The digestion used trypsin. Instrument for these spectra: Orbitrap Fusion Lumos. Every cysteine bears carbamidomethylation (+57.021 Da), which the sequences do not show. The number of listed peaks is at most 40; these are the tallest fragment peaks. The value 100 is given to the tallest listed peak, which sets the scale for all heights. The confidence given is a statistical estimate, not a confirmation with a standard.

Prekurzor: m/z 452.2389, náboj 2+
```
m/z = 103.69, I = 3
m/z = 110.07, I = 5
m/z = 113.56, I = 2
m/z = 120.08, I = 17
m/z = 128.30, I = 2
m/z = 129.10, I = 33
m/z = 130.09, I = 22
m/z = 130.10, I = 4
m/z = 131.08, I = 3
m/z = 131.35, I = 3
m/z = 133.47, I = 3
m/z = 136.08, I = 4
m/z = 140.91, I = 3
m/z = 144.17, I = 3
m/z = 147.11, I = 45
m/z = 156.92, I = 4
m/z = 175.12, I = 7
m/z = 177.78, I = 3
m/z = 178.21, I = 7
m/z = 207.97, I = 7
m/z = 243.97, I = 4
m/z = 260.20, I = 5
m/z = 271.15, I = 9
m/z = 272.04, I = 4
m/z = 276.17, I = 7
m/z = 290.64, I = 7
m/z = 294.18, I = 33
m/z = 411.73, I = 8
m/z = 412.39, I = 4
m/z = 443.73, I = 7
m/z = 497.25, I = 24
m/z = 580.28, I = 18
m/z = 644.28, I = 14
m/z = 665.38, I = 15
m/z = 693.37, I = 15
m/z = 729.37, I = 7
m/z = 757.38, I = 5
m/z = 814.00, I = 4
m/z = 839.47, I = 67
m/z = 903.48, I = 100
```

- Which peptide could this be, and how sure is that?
  RNPEM(+15.99)LK 0.98

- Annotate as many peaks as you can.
  147.11 y1, 260.20 y2, 271.15 b2, 497.25 b4, 644.28 b5, 129.10 y1-H2O, 130.09 y1-NH3, 580.28 b5-CH4SO, 693.37 b6-CH4SO, 443.73 precursor-NH3^2

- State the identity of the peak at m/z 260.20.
  The peak at m/z 260.20 is the ion y2, which here means the last 2 residues (LK), charge 1+.

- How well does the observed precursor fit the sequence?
  Error in ppm: -1.3 (calculated m/z 452.2395).

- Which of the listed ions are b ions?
  b2, b4 and b5.

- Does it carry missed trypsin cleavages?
  Yes, 1: after R1.